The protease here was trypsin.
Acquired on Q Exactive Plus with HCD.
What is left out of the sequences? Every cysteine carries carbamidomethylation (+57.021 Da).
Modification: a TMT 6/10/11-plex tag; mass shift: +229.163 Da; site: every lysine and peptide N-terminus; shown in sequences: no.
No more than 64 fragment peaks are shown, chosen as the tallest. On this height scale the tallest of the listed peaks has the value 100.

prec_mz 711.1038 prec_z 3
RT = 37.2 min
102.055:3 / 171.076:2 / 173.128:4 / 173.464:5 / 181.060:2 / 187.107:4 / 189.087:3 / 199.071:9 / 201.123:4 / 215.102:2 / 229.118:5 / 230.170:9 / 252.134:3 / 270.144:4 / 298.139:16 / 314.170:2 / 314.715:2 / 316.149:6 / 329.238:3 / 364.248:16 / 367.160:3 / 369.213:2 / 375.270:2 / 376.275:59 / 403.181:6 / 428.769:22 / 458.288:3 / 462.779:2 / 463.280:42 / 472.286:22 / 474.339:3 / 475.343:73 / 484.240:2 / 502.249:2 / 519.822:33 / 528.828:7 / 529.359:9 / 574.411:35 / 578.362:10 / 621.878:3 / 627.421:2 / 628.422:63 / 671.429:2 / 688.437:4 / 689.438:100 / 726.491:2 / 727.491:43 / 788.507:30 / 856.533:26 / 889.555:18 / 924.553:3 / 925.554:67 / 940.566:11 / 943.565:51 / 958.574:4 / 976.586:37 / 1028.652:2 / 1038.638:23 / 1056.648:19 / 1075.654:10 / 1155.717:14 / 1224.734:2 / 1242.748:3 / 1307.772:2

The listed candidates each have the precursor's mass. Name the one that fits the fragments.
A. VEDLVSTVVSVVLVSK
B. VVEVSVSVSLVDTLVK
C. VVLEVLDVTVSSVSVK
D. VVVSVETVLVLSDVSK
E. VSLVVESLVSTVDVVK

E. The b and y ions that match come to 3 for A, 3 for B, 3 for C, 5 for D and 17 for E.

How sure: 0.99
What each peak is: {"376.275": "y1 +K", "475.343": "y2 +V", "574.411": "y3 +V", "689.438": "y4 +D", "788.507": "y5 +V", "889.555": "y6 +T", "976.586": "y7 +S", "1075.654": "y8 +V", "329.238": "b1 +V", "529.359": "b3 +SL", "628.422": "b4 +V", "727.491": "b5 +V", "856.533": "b6 +E", "943.565": "b7 +S", "1056.648": "b8 +L", "1155.717": "b9 +V", "1242.748": "b10 +S", "671.429": "y4-H2O", "958.574": "y7-H2O", "925.554": "b7-H2O", "1038.638": "b8-H2O", "1224.734": "b10-H2O", "1028.652": "a8", "171.076": "int. ST-H2O", "173.128": "int. SL-CO", "187.107": "int. VS", "189.087": "int. ST", "201.123": "int. SL", "215.102": "int. VD", "229.118": "int. VE", "298.139": "int. VES-H2O", "314.170": "int. VDV", "316.149": "int. VES", "403.181": "int. STVD", "102.055": "immonium E", "230.170": "cleaved tag"}